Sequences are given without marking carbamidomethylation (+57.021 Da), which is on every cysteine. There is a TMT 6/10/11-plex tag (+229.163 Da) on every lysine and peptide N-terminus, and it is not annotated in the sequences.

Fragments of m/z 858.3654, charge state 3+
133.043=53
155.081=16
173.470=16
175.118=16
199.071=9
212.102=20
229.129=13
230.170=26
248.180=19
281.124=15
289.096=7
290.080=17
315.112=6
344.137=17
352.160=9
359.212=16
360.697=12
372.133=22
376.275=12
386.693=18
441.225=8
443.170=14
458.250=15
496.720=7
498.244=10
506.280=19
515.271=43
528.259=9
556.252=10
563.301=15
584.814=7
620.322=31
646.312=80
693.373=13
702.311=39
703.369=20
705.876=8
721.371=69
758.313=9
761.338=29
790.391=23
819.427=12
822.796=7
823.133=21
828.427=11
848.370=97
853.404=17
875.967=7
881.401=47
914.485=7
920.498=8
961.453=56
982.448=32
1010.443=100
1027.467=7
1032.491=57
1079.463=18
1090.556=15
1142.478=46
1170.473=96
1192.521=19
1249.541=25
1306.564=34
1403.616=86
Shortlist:
1. EFGGTCECPGGCALSDMGPWR 0.99
Formula: C104[13C]4H162N29[15N]O35S4; Bonds covered: 19 of 20; Source protein: CRAL-TRIO domain-containing protein (CTHT_0016350, G0S286); Taxon: Chaetomium thermophilum; Measured neutral mass: 2572.074 Da; Order not shown by the fragments: P19-W20
Labelled peaks: 1010.443: b7 | 848.370: y7 | 1170.473: b8 | 1403.616: y13 | 646.312: y5 | 721.371: b5 | 1032.491: y9 | 961.453: y8 | 133.043: imm(C(cam)) | 881.401: b6 | 1142.478: a8 | 515.271: y4 | 702.311: y13++ | 1306.564: y12 | 982.448: a7 | 620.322: b4 | 761.338: y6 | 230.170: cleaved tag | 1249.541: y11 | 372.133: internal CPGG | 212.102: internal PGG | 1192.521: y10 | 506.280: b2 | 290.080: internal CE | 853.404: a6 | 359.212: b1 | 155.081: internal PG | 175.118: y1 | 458.250: y3 | 563.301: b3 | 443.170: internal PGGCA | 693.373: a5 | 556.252: internal PGGCAL | 498.244: y4-NH3 | 441.225: y3-NH3 | 289.096: internal GCA | 315.112: internal CPG

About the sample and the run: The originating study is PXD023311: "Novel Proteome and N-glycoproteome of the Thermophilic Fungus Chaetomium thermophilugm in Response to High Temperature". Species of origin: Thermochaetoides thermophila. Conditions of this sample: strain: CGMCC 3.17990; material: mycelium; medium: CCM medium; time: 3 days growth; temperature: 30, 50 and 55 °C mixed in one TMT set; fraction: 14. Proteolytic enzyme: trypsin. Fragmentation by HCD; spectra measured on Q Exactive Plus.